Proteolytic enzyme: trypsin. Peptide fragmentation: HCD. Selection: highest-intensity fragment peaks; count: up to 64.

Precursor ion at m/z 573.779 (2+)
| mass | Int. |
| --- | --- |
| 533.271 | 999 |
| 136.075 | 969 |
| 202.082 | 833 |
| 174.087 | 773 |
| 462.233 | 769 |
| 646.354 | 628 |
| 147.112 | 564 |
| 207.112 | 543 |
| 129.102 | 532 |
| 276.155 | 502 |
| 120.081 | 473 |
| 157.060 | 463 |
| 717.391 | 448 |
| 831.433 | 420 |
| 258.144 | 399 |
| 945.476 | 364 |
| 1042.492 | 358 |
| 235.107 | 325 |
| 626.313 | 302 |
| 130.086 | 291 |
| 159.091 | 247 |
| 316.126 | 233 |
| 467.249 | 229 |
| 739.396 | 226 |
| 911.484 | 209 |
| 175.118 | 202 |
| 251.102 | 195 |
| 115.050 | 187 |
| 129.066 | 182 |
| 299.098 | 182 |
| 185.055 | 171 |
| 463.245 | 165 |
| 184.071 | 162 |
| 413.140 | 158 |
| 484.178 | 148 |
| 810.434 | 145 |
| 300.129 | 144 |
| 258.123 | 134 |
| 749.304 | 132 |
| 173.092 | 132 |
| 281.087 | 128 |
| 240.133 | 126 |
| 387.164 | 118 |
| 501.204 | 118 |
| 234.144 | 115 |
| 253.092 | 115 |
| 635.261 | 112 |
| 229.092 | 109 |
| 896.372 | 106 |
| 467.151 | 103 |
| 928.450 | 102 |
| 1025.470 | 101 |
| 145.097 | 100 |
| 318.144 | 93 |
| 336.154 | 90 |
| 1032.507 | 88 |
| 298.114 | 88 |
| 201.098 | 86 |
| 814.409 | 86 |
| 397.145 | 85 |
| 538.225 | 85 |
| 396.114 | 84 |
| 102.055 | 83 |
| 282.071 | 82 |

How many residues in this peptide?
10 residues long.

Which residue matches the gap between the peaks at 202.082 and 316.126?
The distance between the peaks is 114.044, which fits the residue mass of asparagine (N), 114.043.

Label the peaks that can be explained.
147.11	y1 +K
276.16	y2 +E
462.23	y3 +W
533.27	y4 +A
646.35	y5 +L
717.39	y6 +A
831.43	y7 +N
945.48	y8 +N
1032.51	y9 +S
202.08	b2 +NS
316.13	b3 +N
501.20	b5 +NA
129.10	y1-H2O
130.09	y1-NH3
258.14	y2-H2O
814.41	y7-NH3
928.45	y8-NH3
184.07	b2-H2O
185.06	b2-NH3
298.11	b3-H2O
299.10	b3-NH3
413.14	b4-NH3
484.18	b5-NH3
174.09	a2
201.10	int(NN-CO)
229.09	int(NN)
258.12	int(AW)
300.13	int(NNA)
387.16	int(AWE)
102.06	Imm-E
159.09	Imm-W

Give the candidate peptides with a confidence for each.
NSNNALAWEK 0.99